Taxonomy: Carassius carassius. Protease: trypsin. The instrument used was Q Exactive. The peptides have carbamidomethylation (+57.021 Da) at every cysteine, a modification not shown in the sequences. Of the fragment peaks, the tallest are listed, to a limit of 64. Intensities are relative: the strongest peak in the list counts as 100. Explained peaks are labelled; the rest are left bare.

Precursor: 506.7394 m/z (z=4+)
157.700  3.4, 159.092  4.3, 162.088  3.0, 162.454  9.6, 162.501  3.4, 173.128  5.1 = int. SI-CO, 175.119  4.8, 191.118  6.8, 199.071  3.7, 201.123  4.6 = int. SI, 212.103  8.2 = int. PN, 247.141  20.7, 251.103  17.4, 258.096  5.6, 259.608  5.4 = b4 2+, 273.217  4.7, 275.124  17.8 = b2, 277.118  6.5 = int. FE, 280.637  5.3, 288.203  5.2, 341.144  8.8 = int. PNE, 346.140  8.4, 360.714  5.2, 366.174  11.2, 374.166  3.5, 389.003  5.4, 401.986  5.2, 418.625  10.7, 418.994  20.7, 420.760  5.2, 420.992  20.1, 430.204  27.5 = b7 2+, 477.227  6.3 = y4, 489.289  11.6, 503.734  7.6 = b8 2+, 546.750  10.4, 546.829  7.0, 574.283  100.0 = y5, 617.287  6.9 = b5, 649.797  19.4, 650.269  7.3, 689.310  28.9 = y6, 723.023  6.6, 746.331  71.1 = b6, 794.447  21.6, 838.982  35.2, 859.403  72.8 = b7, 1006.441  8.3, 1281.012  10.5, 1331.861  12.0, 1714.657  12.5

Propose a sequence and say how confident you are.
HHNEVELFESIDPNESK (0.99)

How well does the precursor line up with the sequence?
m/z calculated: 506.7394. Resulting error: +0.1 ppm.

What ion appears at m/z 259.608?
The peak at m/z 259.608 belongs to b4 2+, i.e. the first 4 residues (HHNE), charge 2+.